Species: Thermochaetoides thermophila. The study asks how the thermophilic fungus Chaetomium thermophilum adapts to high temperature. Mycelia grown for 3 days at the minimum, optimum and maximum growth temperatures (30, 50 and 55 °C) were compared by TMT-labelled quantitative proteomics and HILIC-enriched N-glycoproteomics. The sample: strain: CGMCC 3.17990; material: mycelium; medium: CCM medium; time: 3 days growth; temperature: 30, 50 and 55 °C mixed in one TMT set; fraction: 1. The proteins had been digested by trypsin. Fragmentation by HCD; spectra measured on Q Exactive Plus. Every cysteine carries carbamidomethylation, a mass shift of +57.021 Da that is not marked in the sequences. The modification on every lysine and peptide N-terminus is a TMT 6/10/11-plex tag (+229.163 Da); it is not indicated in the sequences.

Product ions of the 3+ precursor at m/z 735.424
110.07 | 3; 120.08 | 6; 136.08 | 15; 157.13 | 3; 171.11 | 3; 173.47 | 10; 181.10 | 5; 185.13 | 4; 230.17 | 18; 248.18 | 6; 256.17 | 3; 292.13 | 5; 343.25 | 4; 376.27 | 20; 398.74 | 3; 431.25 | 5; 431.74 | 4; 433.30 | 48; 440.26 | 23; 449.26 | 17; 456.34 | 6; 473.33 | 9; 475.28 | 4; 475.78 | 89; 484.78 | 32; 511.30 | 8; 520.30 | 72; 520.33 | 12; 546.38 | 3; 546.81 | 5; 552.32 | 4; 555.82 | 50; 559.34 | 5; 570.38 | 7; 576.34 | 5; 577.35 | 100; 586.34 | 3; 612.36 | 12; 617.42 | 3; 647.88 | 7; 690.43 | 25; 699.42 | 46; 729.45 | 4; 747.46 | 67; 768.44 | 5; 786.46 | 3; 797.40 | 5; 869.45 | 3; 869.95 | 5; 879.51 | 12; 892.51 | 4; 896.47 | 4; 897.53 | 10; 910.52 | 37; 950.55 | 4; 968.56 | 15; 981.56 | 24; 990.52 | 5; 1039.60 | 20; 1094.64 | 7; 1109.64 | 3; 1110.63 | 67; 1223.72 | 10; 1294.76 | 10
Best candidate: IINEPTAAAIAYGLGSGK
Confidence in the match: confident, 99%
Alternative assignments: none
Mods: only the fixed ones; Theoretical neutral mass: 2203.2618 Da; Share of listed intensity explained: 57%; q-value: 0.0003
Assignments: immonium Y (136.08); int. AI-CO (157.13); int. GL (171.11); int. AI (185.13); cleaved tag (230.17); int. AAI (256.17); int. AYG (292.13); b1 (343.25); y1 (376.27); y2 (433.30); b2 (456.34); y4-H2O (559.34); b3 (570.38); y4 (577.35); y5 (690.43); b4 (699.42); y6-H2O (729.45); y6 (747.46); b6-H2O (879.51); y7-H2O (892.51); y7 (910.52); b7-H2O (950.55); b7 (968.56); y8 (981.56); b8 (1039.60); y9 (1094.64); b9 (1110.63); b10 (1223.72); b11 (1294.76)